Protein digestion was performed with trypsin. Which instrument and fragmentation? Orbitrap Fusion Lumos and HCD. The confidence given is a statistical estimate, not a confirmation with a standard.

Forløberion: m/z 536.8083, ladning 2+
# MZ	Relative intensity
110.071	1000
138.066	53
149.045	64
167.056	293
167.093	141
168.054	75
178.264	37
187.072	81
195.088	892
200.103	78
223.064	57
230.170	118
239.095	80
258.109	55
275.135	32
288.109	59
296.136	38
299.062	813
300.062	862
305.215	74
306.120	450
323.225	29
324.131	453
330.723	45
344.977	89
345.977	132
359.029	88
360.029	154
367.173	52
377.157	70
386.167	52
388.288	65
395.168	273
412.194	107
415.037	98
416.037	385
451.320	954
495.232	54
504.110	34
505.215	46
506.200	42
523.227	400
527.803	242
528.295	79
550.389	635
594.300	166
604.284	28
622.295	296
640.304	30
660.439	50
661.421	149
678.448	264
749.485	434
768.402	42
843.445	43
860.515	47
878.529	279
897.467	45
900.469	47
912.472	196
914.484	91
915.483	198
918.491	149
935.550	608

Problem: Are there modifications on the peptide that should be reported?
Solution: Yes. The peptide carries the following: a TMTpro tag on K7.

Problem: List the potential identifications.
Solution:
- HGEAQVK[TMTpro], 99%

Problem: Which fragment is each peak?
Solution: immonium H = 110.071, a2 = 167.093, int. GE = 187.072, b2 = 195.088, int. AQ = 200.103, int. GEA = 258.109, a3 = 296.136, whole tag = 305.215, b3-H2O = 306.120, b3 = 324.131, a4 = 367.173, b4-H2O = 377.157, int. GEAQ = 386.167, b4 = 395.168, y1 = 451.320, a5 = 495.232, b5-H2O = 505.215, b5-NH3 = 506.200, b5 = 523.227, p-H2O++ = 527.803, p-NH3++ = 528.295, y2 = 550.389, a6 = 594.300, b6-H2O = 604.284, b6 = 622.295, y3-H2O = 660.439, y3-NH3 = 661.421, y3 = 678.448, y4 = 749.485, y5-H2O = 860.515, y5 = 878.529, y6 = 935.550

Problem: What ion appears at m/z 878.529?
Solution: Ion y5 is the peak at m/z 878.529: the last 5 residues (EAQVK), charge 1+.